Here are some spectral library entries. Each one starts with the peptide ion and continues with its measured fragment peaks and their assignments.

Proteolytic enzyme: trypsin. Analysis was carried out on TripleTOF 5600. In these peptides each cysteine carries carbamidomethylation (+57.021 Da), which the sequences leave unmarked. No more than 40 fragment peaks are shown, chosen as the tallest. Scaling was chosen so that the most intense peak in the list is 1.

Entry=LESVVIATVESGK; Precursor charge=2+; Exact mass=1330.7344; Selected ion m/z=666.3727
Peak m/z|INTENSITY|annotation
215.138|0.22|a2
243.134|0.32|b2
254.150|0.03|
268.164|0.03|int SVV-H2O
286.177|0.08|int SVV
291.165|0.13|y3
298.138|0.06|
312.155|0.16|b3-H2O
330.166|0.12|b3
347.053|0.04|
381.253|0.03|
383.227|0.07|
399.266|0.04|
401.240|0.05|a4
402.197|0.05|y4-H2O
411.224|0.18|b4-H2O
415.221|0.06|int ESVV
420.208|0.15|y4
429.236|0.11|b4
500.304|0.06|
510.294|0.07|b5-H2O
519.274|0.12|y5
528.303|0.10|b5
620.326|0.21|y6
623.381|0.06|b6-H2O
641.388|0.06|b6
691.364|0.52|y7
692.385|0.03|
804.402|0.04|
804.430|0.24|
804.455|0.45|y8
903.519|0.59|y9
904.547|0.05|
1002.588|0.10|y10
1089.569|0.05|
1089.582|0.14|
1089.621|0.50|y11
1089.666|0.07|
1313.728|0.12|
1331.742|1.00|prec
ID confidence: 99%